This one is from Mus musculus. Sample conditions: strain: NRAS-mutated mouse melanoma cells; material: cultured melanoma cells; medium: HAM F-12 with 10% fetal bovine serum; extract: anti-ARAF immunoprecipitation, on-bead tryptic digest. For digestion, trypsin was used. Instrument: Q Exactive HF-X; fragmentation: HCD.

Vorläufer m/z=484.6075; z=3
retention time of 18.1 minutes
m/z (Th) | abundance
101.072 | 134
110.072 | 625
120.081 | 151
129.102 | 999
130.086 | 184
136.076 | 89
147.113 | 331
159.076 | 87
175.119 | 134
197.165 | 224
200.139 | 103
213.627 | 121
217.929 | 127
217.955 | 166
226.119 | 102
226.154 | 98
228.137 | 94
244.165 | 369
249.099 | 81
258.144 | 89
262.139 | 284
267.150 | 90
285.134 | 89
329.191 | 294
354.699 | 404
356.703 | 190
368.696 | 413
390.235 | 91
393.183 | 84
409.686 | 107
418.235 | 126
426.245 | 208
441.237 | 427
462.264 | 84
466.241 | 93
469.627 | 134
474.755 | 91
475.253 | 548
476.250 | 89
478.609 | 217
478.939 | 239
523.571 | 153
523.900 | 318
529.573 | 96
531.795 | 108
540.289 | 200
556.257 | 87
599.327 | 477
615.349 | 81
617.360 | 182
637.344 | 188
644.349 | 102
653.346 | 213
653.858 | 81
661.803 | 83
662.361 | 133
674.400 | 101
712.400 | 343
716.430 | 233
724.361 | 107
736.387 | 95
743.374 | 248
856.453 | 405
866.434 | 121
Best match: RAVQSGHVNLKDK [almost certain, 99%]
Modified residues: none
Molecular formula: C61H106N22O19
Theoretical neutral mass: 1450.8005 Da
Error: +0.1 ppm
Cleavages seen: 8 of 12
Protein: Transcription initiation factor TFIID subunit 7 (Taf7, Q9R1C0)
Protein positions: 30-42
Species: Mus musculus
Precursor neutral mass: 1450.801 Da
Stretches of unproven order: R1-Q4, S5-G6
Matched peaks: 101.072 [imm. Q] | 110.072 [imm. H] | 129.102 [y1-H2O] | 130.086 [y1-NH3] | 147.113 [y1] | 228.137 [b4^2+] | 262.139 [y2] | 368.696 [b7^2+] | 390.235 [y3] | 418.235 [b8^2+] | 466.241 [b9-H2O^2+] | 475.253 [b9^2+] | 478.609 [precursor-H2O^3+] | 478.939 [precursor-NH3^3+] | 531.795 [b10^2+] | 599.327 [b6] | 617.360 [y5] | 644.349 [b12-H2O^2+] | 653.346 [b12^2+] | 716.430 [y6] | 736.387 [b7]